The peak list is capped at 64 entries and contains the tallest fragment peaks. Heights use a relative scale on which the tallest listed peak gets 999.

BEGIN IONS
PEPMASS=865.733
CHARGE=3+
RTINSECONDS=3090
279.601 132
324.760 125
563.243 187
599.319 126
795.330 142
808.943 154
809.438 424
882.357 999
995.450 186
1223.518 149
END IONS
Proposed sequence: LGTPSEDTVSAAATANNISTMGDESR, low, 60%
Identified fragments: 563.243 [y5], 795.330 [y7], 882.357 [y8], 995.450 [y9], 1223.518 [y11]

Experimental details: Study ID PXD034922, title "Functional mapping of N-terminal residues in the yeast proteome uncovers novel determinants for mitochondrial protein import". Sample origin: Saccharomyces cerevisiae. Sample details: strain: BY4741; material: cells; genotype: NAT3-protein A tagged; treatment: bait Nat3p (NatB); extract: IgG affinity purification of translating ribosomes (sel-TRAP). The protease here was trypsin. Instrument: Q Exactive; fragmentation: HCD.